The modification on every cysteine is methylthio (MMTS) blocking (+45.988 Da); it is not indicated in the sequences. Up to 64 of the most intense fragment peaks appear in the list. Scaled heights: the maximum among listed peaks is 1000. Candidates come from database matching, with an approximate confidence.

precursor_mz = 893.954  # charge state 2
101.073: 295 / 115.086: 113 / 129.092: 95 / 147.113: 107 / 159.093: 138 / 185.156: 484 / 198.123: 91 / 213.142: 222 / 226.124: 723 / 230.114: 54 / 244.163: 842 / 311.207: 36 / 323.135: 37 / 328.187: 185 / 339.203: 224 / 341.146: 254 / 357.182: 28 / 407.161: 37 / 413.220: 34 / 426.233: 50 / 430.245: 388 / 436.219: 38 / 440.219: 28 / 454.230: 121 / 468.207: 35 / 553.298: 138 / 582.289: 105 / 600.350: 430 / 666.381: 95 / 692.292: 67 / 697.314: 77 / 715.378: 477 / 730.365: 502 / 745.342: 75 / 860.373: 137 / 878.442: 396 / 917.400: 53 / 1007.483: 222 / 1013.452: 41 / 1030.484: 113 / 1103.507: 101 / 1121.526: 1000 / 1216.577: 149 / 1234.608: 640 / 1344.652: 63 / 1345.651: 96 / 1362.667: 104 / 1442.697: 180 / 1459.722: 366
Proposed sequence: IVDPQINEYN(deam)GIWPK
Confidence: secure
Competing matches: none close
Modified residues: deamidation on N10; Molecular formula: C83H123N19O25; Monoisotopic mass: 1785.8938 Da; Bonds covered: 11 of 14; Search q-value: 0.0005; Measured neutral mass: 1785.893 Da; Residues the ladder does not order: I1-D3, G11-I12
Peak annotations: 147.113: y1, 159.093: imm. W, 244.163: y2, 328.187: b3, 339.203: int. PQI, 341.146: int. DPQ, 413.220: y3-NH3, 430.245: y3, 454.230: int. DPQI, 553.298: b5, 582.289: int. PQINE, 600.350: y5, 666.381: b6, 715.378: y6, 730.365: y12++, 878.442: y7, 1007.483: y8, 1103.507: y9-H2O, 1121.526: y9, 1234.608: y10, 1344.652: y11-H2O, 1345.651: y11-NH3, 1362.667: y11, 1442.697: y12-NH3, 1459.722: y12

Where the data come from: The sample is from Acipenser baerii. Comparative proteomic study of eggs and ovarian fluid collected from the same five hormonally stimulated Siberian sturgeon females in the spawning season. The aim was to characterise the protein composition of both materials and identify differentially abundant proteins and their functions. Proteins were subjected to digestion with trypsin. Analysis was carried out on Orbitrap Exploris 480.